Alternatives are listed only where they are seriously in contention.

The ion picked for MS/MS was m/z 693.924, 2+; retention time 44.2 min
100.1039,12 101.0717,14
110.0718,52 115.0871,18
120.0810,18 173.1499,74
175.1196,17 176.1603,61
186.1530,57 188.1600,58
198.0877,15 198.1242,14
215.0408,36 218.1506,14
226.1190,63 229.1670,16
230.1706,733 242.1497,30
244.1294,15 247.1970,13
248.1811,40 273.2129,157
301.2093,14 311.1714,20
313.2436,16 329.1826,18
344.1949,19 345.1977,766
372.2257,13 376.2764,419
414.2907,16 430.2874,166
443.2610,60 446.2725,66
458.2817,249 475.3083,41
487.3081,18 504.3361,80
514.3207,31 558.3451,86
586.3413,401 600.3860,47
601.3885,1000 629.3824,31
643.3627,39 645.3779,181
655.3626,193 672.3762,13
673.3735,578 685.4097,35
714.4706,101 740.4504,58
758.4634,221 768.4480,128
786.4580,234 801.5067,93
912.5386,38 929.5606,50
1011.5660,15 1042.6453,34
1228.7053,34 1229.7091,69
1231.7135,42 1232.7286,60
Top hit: [TMT6plex]-DIQSLPQK[TMT6plex] (confidence 99%)
Elemental formula: C56[13C]8H109N13[15N]2O18; Calculated mass: 1385.8284 Da; Matched intensity: 82%; Bond coverage: 7 of 7; Protein: EH domain-containing protein 4 (Ehd4, Q9EQP2); Protein positions: 284-291; Species: Mus musculus; Observed mass: 1385.833 Da; Stretches of unproven order: none
Interpreted peaks: 101.0717 imm Q, 198.1242 int(PQ-CO), 226.1190 int(PQ), 230.1706 cleaved tag, 242.1497 int(IQ), 311.1714 int(IQS-H2O), 329.1826 int(IQS), 345.1977 b(1), 376.2764 y(1), 430.2874 a(2), 458.2817 b(2), 487.3081 y(2)-NH3, 504.3361 y(2), 558.3451 a(3), 586.3413 b(3), 601.3885 y(3), 645.3779 a(4), 655.3626 b(4)-H2O, 673.3735 b(4), 685.4097 parent-NH3++, 714.4706 y(4), 758.4634 a(5), 768.4480 b(5)-H2O, 786.4580 b(5), 801.5067 y(5), 912.5386 y(6)-NH3, 929.5606 y(6), 1011.5660 b(7), 1042.6453 y(7)

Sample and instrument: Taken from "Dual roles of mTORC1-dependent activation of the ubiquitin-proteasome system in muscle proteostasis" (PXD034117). Taxonomy: Mus musculus. Sample conditions: material: skeletal muscle. The digestion used trypsin. Which instrument? Q Exactive HF.